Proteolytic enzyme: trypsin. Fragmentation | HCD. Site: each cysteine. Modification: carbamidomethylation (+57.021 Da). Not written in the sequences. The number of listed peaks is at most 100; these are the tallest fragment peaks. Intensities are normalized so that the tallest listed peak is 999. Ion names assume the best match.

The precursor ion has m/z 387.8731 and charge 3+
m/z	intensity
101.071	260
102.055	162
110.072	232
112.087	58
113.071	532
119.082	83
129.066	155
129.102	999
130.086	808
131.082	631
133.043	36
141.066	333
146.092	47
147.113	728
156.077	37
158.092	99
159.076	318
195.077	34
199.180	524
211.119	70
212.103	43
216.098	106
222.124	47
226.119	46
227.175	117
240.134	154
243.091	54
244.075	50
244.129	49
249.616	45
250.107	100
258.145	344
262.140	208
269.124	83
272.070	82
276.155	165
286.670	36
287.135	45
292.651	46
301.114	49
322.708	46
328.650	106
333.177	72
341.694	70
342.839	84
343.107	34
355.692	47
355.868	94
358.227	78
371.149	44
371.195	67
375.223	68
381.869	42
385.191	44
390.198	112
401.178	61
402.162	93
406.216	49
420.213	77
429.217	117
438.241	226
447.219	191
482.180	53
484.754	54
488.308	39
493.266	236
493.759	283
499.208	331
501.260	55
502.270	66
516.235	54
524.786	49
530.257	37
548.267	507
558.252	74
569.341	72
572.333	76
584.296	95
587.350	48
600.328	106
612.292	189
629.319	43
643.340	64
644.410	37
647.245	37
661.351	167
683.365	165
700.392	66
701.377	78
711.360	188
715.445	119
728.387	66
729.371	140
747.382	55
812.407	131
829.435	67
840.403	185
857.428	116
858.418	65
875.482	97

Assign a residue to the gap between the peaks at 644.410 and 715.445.
The match is alanine (A): gap 71.035, residue mass 71.037.

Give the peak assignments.
147.11 y1 +K
276.16 y2 +E
375.22 y3 +V
488.31 y4 +I
644.41 y5 +R
322.71 y5(2+)
715.45 y6 +A
358.23 y6(2+)
875.48 y7 +C
438.24 y7(2+)
502.27 y8(2+) +Q
159.08 b2 +GT
287.14 b3 +Q
129.10 y1-H2O
130.09 y1-NH3
258.15 y2-H2O
493.27 y8-H2O(2+)
493.76 y8-NH3(2+)
141.07 b2-H2O
269.12 b3-H2O
328.65 b6-H2O(2+)
385.19 b7-H2O(2+)
131.08 a2
381.87 precursor-H2O(3+)
501.26 internal CARI
516.24 internal QCAR
101.07 Imm-Q
102.06 Imm-E
112.09 Imm-R-NH3
133.04 Imm-C(cam)

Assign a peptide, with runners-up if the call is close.
GTQCARIVEK
Match confidence: 99%
Close rivals: -

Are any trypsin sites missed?
1, namely after R6.